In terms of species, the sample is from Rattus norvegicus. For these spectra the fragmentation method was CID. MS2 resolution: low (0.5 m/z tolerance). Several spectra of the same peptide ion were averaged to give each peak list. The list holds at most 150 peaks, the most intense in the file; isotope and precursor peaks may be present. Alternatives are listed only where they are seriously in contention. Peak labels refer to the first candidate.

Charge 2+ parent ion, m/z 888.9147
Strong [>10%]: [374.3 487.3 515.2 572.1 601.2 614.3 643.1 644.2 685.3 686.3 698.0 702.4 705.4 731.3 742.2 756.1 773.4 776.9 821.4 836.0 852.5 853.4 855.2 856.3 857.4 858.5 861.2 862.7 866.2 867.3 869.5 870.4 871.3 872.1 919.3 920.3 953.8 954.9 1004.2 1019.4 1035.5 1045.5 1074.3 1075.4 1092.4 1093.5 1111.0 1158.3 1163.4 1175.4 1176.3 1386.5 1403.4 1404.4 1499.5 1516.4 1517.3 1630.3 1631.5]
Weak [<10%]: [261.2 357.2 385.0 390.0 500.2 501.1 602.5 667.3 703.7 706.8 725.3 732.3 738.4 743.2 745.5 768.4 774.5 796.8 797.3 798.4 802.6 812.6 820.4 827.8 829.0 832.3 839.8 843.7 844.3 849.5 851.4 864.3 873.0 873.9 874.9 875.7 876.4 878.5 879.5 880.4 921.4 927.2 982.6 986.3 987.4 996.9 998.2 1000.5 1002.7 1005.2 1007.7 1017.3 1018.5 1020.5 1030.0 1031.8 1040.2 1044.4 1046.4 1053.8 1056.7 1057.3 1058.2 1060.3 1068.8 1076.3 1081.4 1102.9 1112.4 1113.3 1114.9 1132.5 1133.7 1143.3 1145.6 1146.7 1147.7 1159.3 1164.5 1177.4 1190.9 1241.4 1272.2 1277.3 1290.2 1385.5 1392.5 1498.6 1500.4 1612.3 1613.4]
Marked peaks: 261.2 (y2+) | 374.3 (y3+) | 487.3 (y4+) | 601.2 (y5+) | 702.4 (y6+) | 773.4 (y7+) | 1035.5 (y9+) | 1092.4 (y10+) | 1163.4 (y11+) | 1392.5 (y13+) | 776.9 (y14++) | 385.0 (b3+) | 500.2 (b4+) | 614.3 (b5+) | 685.3 (b6+) | 742.2 (b7+) | 1004.2 (b9+) | 1075.4 (b10+) | 1176.3 (b11+) | 1290.2 (b12+) | 1403.4 (b13+) | 1516.4 (b14+) | 1018.5 (y9-NH3+) | 1145.6 (y11-H2O+) | 986.3 (b9-H2O+) | 1057.3 (b10-H2O+) | 1058.2 (b10-NH3+) | 1158.3 (b11-H2O+) | 1385.5 (b13-H2O+) | 1386.5 (b13-NH3+) | 1498.6 (b14-H2O+) | 1499.5 (b14-NH3+) | 871.3 (b8-H2O+ or y8-NH3+) | 686.3 (b6+ iso1) | 743.2 (b7+ iso1) | 774.5 (y7+ iso1) | 1005.2 (b9+ iso1) | 1076.3 (b10+ iso1) | 1093.5 (y10+ iso1) | 1164.5 (y11+ iso1) | 1177.4 (b11+ iso1) | 1404.4 (b13+ iso1) | 1500.4 (b14-NH3+ iso1) | 1517.3 (b14+ iso1)
Possible identities:
1) Q(pyro)LC(cam)DNAGFDATNILNK (confidence 99%)
PTMs: cyclisation to pyroglutamate on Q1 and carbamidomethylation on C3
Chemical formula: C75H117N21O27S